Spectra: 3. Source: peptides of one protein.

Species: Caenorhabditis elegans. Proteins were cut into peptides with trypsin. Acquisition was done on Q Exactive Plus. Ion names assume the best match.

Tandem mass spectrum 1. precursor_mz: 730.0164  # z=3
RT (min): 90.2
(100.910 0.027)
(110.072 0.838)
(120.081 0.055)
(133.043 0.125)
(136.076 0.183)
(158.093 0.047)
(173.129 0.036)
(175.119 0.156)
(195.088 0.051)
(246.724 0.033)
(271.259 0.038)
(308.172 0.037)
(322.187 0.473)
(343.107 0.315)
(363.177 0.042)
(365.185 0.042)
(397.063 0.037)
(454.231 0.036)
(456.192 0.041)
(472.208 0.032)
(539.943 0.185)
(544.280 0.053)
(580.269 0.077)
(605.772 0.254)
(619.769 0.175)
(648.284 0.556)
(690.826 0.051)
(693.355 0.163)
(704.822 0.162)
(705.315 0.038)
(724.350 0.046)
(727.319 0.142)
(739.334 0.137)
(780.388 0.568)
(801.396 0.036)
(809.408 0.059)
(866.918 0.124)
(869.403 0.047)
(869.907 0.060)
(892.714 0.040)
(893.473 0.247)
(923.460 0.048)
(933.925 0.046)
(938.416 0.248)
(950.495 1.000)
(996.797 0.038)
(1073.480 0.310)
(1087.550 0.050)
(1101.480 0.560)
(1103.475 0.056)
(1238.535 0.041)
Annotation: 110.072 is Imm-H | 120.081 is Imm-F | 133.043 is Imm-C(cam) | 136.076 is Imm-Y | 158.093 is y1-NH3 | 175.119 is y1 | 195.088 is internal-HG | 308.172 is internal-HGI | 322.187 is y2 | 343.107 is b3 | 456.192 is b4 | 544.280 is y9++ | 580.269 is y4 | 619.769 is b10++ | 648.284 is b11++ | 693.355 is y5 | 704.822 is b12++ | 727.319 is b6 | 739.334 is b13-H2O++ | 780.388 is y6 | 809.408 is y13++ | 866.918 is y14++ | 869.403 is b15++ | 869.907 is b15++ M+1 | 893.473 is y7 | 923.460 is y15++ | 933.925 is b16++ | 938.416 is b8 | 950.495 is y8 | 1073.480 is a9 | 1087.550 is y9 | 1101.480 is b9 | 1238.535 is b10
Suggested sequence: (pyro)-QAC(cam)IDRPNYHGISIEEFR [99%]

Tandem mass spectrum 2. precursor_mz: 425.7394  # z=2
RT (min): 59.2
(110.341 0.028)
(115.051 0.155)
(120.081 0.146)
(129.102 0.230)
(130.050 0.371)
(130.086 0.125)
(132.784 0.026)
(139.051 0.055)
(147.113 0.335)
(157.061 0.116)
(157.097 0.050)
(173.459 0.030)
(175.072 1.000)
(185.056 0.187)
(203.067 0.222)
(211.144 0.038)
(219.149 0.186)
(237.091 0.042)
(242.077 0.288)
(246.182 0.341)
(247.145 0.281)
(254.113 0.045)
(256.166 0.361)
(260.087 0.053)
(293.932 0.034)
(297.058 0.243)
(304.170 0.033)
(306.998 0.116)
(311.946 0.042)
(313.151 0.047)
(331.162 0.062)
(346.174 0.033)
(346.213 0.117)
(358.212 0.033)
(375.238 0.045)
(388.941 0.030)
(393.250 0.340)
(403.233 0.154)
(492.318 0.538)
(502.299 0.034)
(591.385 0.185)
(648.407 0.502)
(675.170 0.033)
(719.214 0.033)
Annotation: 120.081 is Imm-F | 129.102 is y1-H2O | 130.086 is y1-NH3 | 147.113 is y1 | 157.097 is internal-GV | 175.072 is a2 | 185.056 is b2-H2O | 203.067 is b2 | 219.149 is internal-VF-CO | 242.077 is b3-H2O | 246.182 is y2 | 247.145 is internal-VF | 256.166 is internal-GVV | 260.087 is b3 | 346.213 is internal-VVF | 375.238 is y3-H2O | 393.250 is y3 | 403.233 is internal-GVVF | 492.318 is y4 | 591.385 is y5 | 648.407 is y6
Suggested sequence: DSGVVFVK [99%]

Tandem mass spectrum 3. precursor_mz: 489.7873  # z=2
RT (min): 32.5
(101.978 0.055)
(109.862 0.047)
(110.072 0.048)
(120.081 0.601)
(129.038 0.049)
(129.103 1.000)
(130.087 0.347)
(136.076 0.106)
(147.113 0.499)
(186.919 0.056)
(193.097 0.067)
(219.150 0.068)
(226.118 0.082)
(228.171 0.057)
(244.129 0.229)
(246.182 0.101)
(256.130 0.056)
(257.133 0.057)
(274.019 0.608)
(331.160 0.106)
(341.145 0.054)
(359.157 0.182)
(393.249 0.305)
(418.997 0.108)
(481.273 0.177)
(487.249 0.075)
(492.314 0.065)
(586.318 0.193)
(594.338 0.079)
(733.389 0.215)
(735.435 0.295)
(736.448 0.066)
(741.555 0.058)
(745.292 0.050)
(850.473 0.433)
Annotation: 120.081 is Imm-F | 129.103 is y1-H2O | 130.087 is y1-NH3 | 147.113 is y1 | 226.118 is b2-H2O | 228.171 is y2-H2O | 244.129 is b2 | 246.182 is y2 | 331.160 is b3 | 359.157 is internal-DSGV | 393.249 is y3 | 481.273 is p-NH3++ | 487.249 is b5 | 492.314 is y4 | 586.318 is b6 | 733.389 is b7 | 735.435 is y7 | 850.473 is y8
Suggested sequence: KDSGVVFVK [99%]

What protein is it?
Mitotic checkpoint serine/threonine-protein kinase bub-1 (bub-1, Q21776).

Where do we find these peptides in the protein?
QACIDRPNYHGISIEEFR (208-225), KDSGVVFVK (245-253), DSGVVFVK (246-253).

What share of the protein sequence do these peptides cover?
Out of 987 residues, 27; that is 3%.